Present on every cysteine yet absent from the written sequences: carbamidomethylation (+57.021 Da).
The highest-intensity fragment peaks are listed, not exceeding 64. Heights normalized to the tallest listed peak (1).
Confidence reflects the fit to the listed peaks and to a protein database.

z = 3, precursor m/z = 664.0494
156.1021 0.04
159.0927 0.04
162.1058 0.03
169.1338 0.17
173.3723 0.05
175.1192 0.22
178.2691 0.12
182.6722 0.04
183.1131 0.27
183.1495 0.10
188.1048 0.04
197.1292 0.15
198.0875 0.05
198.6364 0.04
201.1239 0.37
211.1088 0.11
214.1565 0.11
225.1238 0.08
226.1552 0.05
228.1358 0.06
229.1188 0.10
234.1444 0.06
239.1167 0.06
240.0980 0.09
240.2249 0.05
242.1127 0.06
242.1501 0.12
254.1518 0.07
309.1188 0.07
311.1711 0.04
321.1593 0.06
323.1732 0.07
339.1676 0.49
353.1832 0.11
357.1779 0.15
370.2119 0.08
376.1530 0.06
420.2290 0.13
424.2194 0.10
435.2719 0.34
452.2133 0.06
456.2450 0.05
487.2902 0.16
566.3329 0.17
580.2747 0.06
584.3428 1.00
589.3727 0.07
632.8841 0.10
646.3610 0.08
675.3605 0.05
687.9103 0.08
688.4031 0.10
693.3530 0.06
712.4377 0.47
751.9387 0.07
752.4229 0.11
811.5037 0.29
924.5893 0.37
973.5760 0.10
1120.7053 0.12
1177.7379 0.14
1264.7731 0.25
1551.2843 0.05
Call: EVQLQQSGPVLVKPGPSVK [0.99]
PTMs: none
Formula: C89H152N24O27
Calculated mass: 1989.1259 Da
Precursor error: +0.2 ppm
Share of listed intensity explained: 66%
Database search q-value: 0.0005
From protein: Immunoglobulin heavy variable 1-36 (Ighv1-36, A0A0A6YXT2)
Residues: 20-38
Residues whose order the peaks leave open: E1-V2, L4-Q6, P9-V10, G15-K19
Labelled peaks: 487.29 (y5), 584.34 (y6), 712.44 (y7), 811.50 (y8), 924.59 (y9), 1120.71 (y11), 1177.74 (y12), 589.37 (y12²⁺), 1264.77 (y13), 632.88 (y13²⁺), 229.12 (b2), 357.18 (b3), 752.42 (b14²⁺), 566.33 (y6-H2O), 687.91 (y14-H2O²⁺), 688.40 (y14-NH3²⁺), 751.94 (y15-H2O²⁺), 211.11 (b2-H2O), 339.17 (b3-H2O), 201.12 (a2), 169.13 (int. PV-CO), 197.13 (int. PV), 214.16 (int. QL-CO), 226.16 (int. KP), 228.14 (int. VQ), 242.11 (int. SGP), 242.15 (int. QL), 254.15 (int. GPV), 370.21 (int. QLQ)

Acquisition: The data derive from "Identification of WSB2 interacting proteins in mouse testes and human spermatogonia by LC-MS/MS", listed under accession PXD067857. Species listed for the study: Homo sapiens and Mus musculus. Recorded for this sample: material: testis lysate; treatment: anti-WSB2 pull-down. Peptides were produced with trypsin as the protease. Spectra from Orbitrap Fusion Lumos. Where isotope peaks gave a fragment's charge, it was converted to its singly charged m/z.